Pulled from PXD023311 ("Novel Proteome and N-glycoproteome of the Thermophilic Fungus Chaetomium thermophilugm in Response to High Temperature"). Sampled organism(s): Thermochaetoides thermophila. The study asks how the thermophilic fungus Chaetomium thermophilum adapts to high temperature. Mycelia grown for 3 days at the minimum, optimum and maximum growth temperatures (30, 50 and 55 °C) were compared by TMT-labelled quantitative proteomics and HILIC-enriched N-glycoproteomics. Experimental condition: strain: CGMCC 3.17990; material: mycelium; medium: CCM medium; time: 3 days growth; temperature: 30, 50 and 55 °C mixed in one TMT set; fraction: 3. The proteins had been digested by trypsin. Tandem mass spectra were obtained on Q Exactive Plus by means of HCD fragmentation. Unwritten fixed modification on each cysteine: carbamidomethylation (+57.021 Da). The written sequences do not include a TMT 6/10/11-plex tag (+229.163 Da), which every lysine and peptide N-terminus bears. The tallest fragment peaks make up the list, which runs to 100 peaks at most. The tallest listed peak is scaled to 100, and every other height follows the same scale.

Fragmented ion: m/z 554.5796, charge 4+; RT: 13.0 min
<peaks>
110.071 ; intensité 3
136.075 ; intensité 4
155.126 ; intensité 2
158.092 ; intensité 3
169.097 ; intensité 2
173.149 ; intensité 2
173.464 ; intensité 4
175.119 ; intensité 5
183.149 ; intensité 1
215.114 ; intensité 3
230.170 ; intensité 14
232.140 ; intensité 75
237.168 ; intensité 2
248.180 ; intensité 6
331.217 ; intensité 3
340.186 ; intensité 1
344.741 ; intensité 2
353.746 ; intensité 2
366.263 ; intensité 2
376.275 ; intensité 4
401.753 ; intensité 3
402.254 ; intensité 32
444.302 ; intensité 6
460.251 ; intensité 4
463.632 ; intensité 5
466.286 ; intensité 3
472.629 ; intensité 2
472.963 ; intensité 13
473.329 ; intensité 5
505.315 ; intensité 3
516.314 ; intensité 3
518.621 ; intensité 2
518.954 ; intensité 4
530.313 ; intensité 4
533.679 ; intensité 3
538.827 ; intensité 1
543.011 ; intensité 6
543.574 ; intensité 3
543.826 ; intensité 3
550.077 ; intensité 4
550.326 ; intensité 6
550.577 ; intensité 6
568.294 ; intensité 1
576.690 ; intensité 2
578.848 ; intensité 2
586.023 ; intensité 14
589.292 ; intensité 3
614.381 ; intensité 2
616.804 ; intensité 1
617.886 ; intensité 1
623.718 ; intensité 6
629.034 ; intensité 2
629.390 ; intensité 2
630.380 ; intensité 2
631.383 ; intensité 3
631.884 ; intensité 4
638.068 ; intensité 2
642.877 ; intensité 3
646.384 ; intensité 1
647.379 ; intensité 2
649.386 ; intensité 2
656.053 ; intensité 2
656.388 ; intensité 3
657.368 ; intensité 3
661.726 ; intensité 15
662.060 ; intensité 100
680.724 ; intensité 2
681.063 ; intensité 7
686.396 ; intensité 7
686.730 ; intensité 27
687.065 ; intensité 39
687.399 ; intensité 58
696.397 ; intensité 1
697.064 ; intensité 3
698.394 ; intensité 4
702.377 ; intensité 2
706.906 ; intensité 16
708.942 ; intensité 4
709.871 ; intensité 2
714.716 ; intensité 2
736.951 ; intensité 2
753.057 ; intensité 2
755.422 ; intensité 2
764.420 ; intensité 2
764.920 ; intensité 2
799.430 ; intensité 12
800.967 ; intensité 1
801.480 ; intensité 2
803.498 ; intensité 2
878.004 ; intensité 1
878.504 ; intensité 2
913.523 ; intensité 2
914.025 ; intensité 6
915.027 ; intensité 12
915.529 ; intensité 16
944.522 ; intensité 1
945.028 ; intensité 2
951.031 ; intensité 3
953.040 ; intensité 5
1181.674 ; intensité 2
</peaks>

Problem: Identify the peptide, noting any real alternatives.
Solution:
  TKDQQKPIELDGR, high

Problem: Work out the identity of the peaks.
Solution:
158.09: y1-NH3
175.12: y1
215.11: y2-NH3
230.17: whole tag
232.14: y2
331.22: b1
340.19: internal PIE
344.74: b2^2
402.25: b3^2
460.25: y4
466.29: b4^2
472.96: b6^3
505.32: b7^3
530.31: b5^2
543.01: b8^3
550.08: parent-H2O^4
550.33: parent-NH3^4
550.58: parent-NH3^4 iso1
568.29: internal PIELD
578.85: y8^2
586.02: b9^3
589.29: y5
614.38: internal QQK
623.72: b10^3
629.03: y12^3
642.88: y9^2
662.06: b11^3
681.06: b12^3
698.39: y10-NH3^2
702.38: y6
706.91: y10^2
708.94: b6^2
764.42: y11^2
764.92: y11^2 iso1
799.43: y7
803.50: b3